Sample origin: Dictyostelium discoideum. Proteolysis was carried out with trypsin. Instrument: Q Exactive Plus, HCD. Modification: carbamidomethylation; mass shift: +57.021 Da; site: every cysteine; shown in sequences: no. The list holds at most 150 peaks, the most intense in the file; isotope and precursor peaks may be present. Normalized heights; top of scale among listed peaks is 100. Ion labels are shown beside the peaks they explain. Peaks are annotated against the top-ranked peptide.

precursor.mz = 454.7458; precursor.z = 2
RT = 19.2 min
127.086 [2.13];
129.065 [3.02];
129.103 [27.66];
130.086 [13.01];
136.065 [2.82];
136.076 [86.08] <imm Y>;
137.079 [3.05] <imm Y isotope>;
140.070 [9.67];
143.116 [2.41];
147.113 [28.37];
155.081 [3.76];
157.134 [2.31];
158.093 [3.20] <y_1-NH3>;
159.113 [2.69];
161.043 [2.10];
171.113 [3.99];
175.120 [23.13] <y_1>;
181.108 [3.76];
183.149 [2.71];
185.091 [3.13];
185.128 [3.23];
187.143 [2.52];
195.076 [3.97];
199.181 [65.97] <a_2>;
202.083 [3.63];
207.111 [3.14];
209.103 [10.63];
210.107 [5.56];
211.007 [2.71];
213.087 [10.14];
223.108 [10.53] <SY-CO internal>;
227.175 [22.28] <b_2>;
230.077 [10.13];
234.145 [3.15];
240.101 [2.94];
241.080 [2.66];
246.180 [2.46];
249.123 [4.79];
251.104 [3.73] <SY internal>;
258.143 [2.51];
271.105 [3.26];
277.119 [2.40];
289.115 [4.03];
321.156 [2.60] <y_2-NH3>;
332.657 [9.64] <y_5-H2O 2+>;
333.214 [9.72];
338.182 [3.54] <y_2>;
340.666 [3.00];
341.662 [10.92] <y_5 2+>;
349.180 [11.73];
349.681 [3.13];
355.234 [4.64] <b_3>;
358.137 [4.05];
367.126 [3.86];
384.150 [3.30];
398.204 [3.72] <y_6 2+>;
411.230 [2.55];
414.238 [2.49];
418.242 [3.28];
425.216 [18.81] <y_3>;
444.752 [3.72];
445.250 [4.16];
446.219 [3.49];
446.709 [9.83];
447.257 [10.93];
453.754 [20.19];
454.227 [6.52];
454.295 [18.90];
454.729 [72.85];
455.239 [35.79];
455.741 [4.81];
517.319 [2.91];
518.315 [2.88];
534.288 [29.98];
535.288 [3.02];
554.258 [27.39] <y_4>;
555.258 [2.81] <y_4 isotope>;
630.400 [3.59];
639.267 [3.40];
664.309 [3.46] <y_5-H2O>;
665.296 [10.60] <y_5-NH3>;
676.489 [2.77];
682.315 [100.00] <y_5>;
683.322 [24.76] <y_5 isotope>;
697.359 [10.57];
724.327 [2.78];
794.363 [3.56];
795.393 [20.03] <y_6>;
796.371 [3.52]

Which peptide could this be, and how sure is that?
1. IIQESYR (99%)

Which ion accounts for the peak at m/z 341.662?
At m/z 341.662: y_5 2+, corresponding to the last 5 residues (QESYR), charge 2+.

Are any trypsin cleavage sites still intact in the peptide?
Count: 0.

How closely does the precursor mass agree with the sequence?
Compared with the calculated m/z (454.7454), the error amounts to +0.8 ppm.